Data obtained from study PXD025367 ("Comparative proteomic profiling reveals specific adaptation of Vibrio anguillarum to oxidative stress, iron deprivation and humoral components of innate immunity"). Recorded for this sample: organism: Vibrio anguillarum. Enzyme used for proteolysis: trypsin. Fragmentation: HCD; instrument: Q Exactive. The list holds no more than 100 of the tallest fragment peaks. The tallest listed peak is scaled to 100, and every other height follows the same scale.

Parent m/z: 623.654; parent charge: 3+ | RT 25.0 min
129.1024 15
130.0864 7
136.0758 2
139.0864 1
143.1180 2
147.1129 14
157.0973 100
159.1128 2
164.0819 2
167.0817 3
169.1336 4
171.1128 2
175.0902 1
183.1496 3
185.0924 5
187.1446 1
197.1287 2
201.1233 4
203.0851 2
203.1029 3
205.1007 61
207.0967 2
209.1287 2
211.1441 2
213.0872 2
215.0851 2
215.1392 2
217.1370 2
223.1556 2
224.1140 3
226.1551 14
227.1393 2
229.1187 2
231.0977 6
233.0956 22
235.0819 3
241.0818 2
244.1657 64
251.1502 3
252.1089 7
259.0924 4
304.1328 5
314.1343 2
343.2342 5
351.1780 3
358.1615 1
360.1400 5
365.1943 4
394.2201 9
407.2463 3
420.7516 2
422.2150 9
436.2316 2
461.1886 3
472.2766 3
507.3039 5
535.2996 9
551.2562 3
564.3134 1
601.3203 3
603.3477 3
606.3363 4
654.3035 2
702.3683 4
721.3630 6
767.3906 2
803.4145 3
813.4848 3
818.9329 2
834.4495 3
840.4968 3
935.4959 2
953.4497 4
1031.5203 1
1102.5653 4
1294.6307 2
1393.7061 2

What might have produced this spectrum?
TMAVNHLADLTTEEVPK, firm, 99%

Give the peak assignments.
y1-H2O at 129.10, y1-NH3 at 130.09, int(AV-CO) at 143.12, y1 at 147.11, int(VP-CO) at 169.13, int(AV) at 171.11, int(MA-CO) at 175.09, int(TT-H2O) at 185.09, int(LT-CO) at 187.14, int(VP) at 197.13, int(DL-CO) at 201.12, int(MA) at 203.09, int(TT) at 203.10, a2 at 205.10, int(TE-H2O) at 213.09, b2-H2O at 215.09, int(LT) at 215.14, int(HL-CO) at 223.16, int(NH-CO) at 224.11, y2-H2O at 226.16, y2-NH3 at 227.14, int(DL) at 229.12, int(TE) at 231.10, b2 at 233.10, int(EE-H2O) at 241.08, y2 at 244.17, int(HL) at 251.15, int(NH) at 252.11, int(EE) at 259.09, b3 at 304.13, y3 at 343.23, int(VNH) at 351.18, int(EEV) at 358.16, int(TEE) at 360.14, int(NHL) at 365.19, int(AVNH) at 422.22, int(NHLA) at 436.23, int(TTEE) at 461.19, y4 at 472.28, y5 at 601.32, b6 at 654.30, y6 at 702.37, b7 at 767.39, y7 at 803.41, y15^2+ at 818.93, b9 at 953.45, y9 at 1031.52, y10 at 1102.57

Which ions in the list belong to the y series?
y1, y2, y3, y4, y5, y6, y7, y9, y10 and y15.

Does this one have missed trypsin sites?
No, none.

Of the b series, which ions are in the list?
b2, b3, b6, b7 and b9.

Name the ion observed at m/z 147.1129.
The identity of the m/z 147.1129 peak is y1: the last residue (K), charge 1+.